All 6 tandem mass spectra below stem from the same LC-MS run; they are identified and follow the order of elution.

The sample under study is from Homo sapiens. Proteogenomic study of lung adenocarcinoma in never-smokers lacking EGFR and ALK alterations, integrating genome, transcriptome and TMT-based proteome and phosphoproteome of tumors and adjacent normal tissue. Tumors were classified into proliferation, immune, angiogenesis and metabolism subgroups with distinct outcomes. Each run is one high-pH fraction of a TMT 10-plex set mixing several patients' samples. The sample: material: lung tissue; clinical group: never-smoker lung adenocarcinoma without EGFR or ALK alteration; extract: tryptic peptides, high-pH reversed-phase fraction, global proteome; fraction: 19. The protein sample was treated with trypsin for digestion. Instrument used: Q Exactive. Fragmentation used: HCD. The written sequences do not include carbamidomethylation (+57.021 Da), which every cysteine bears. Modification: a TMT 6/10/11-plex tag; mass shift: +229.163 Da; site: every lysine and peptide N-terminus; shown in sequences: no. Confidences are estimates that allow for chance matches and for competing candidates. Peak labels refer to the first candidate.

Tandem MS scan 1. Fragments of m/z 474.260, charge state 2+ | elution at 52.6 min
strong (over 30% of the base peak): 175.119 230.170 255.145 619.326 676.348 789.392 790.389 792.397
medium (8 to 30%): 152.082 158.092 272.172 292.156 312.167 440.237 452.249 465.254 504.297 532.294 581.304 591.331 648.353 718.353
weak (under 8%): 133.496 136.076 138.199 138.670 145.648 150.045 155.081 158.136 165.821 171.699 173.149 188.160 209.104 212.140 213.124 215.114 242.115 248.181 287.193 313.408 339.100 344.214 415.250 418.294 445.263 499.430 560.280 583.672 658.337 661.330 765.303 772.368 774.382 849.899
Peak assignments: y1-NH3+ (158.092), y1+ (175.119), tag ion (230.170), int. SGP (242.115), y2-NH3+ (255.145), y2+ (272.172), b1+ (287.193), y3-NH3+ (312.167), b3+ (445.263), prec-H2O++ (465.254), a4+ (504.297), b4+ (532.294), y6+ (560.280), a5+ (591.331), b5+ (619.326), a6+ (648.353), b6-H2O+ (658.337), y7+ (661.330), b6+ (676.348)
Top hit: GTGSSGPR
Match probability: 0.99
Alternatives: -
Theoretical neutral mass: 946.5035 Da
Explained intensity: 52%
Protein's organism: Homo sapiens

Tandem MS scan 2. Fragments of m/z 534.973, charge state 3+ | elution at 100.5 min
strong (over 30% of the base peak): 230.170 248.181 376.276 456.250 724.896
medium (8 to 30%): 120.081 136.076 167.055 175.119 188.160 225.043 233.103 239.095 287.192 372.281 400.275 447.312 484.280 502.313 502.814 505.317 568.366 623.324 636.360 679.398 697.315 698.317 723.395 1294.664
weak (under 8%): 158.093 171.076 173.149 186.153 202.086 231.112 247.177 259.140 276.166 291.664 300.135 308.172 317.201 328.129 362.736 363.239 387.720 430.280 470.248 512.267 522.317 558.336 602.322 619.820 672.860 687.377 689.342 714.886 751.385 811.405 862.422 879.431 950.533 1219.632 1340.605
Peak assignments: tag ion (230.170), b1+ (287.192), b5++ (362.736), a2+ (372.281), y1+ (376.276), b2+ (400.275), b7++ (484.280), y2+ (505.317), b4+ (568.366), y8++ (602.322), y3+ (636.360), y4+ (751.385), y5-NH3+ (862.422), b7-NH3+ (950.533)
Top hit: GLPARQDMEK
Match probability: 0.99
Alternatives: -
Theoretical neutral mass: 1601.8965 Da
Explained intensity: 35%
Protein's organism: Homo sapiens

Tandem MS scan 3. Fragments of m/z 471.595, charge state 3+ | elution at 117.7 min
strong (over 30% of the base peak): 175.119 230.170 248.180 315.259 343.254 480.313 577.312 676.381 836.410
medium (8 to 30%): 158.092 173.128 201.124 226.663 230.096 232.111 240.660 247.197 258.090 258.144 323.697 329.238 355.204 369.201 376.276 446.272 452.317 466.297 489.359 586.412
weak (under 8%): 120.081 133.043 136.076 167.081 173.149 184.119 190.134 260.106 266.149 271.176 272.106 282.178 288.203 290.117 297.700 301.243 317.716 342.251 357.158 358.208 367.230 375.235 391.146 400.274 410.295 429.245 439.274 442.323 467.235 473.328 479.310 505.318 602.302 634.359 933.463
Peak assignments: imm C(cam) (133.043), y1-NH3+ (158.092), int. SL-CO (173.128), y1+ (175.119), int. SL (201.124), int. PC-CO (230.096), tag ion (230.170), int. CV-CO (232.111), b2++ (240.660), int. PC (258.090), int. CV (260.106), y2-NH3+ (271.176), int. MAS-H2O (272.106), y2+ (288.203), int. MAS (290.117), a1+ (315.259), b1+ (343.254), int. PCV (357.158), y3-NH3+ (358.208), b4++ (369.201), y3+ (375.235), int. CVM (391.146), y4-NH3+ (429.245), y4+ (446.272), a2+ (452.317), y8++ (467.235), b2+ (480.313), y5+ (577.312), y6+ (676.381), y7+ (836.410), y8+ (933.463)
Top hit: LHPCVMASLR
Match probability: 0.99
Alternatives: -
Theoretical neutral mass: 1411.7631 Da
Explained intensity: 72%
Protein's organism: Homo sapiens

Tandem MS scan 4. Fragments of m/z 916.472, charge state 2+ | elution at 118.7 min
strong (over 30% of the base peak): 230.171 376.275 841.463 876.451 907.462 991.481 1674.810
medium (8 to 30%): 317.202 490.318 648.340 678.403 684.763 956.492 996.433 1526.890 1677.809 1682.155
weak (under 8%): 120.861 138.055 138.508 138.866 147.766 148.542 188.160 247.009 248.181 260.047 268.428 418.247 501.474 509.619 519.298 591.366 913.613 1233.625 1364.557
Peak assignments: tag ion (230.171), b1+ (317.202), y1+ (376.275), b2+ (418.247), y2+ (490.318), b3+ (519.298), y3+ (591.366), b4+ (648.340), y4+ (678.403), y5+ (841.463), b6+ (876.451), prec-H2O++ (907.462), y6+ (956.492), b7+ (991.481)
Top hit: STTELDDYSTNK
Match probability: 0.99
Alternatives: -
Theoretical neutral mass: 1830.9253 Da
Explained intensity: 67%
Protein's organism: Homo sapiens

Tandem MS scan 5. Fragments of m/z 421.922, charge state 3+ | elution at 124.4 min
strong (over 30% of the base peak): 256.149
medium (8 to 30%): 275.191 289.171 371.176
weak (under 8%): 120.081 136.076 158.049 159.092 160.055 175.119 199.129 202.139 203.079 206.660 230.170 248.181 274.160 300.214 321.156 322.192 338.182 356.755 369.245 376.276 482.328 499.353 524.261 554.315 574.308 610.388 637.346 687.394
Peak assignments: imm Y (136.076), imm W (159.092), y1+ (175.119), tag ion (230.170), y2-NH3+ (321.156), y2+ (338.182), b2-NH3+ (482.328), b2+ (499.353), y3+ (524.261), b3-NH3+ (610.388), y4+ (637.346)
Top hit: RLQIWYR
Match probability: 0.90
Alternatives: -
Theoretical neutral mass: 1262.7451 Da
Explained intensity: 16%
Protein's organism: Homo sapiens

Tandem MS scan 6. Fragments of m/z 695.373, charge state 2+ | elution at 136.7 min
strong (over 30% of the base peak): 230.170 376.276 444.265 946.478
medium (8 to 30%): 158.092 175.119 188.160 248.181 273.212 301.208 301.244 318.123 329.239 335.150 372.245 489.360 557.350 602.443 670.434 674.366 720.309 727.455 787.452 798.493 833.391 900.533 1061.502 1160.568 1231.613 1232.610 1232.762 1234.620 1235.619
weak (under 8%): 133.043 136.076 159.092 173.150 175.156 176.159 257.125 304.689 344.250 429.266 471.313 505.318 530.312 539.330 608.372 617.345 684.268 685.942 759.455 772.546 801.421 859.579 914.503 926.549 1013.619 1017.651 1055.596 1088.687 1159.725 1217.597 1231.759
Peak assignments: imm C(cam) (133.043), y1-NH3+ (158.092), y1+ (175.119), tag ion (230.170), int. GAQ (257.125), a1+ (301.244), y2-NH3+ (318.123), b1+ (329.239), y2+ (335.150), b2+ (444.265), b3+ (557.350), b4+ (670.434), y6+ (720.309), b5+ (727.455), b6+ (798.493), y7+ (833.391), b7+ (926.549), y8+ (946.478), b8+ (1055.596), y9+ (1061.502)
Top hit: VDLLGAQECR
Match probability: 0.99
Alternatives: -
Theoretical neutral mass: 1388.7285 Da
Explained intensity: 50%
Protein's organism: Homo sapiens
Probably co-isolated: AAGTSGLILK (2+), giving b2+ (372.245), y1+ (376.276), b3+ (429.266), y2+ (489.360), b4+ (530.312), y3+ (602.443), b5+ (617.345), b6+ (674.366), y5+ (772.546), b7+ (787.452), y6+ (859.579), b8+ (900.533), b9+ (1013.619), y8+ (1017.651), y9+ (1088.687)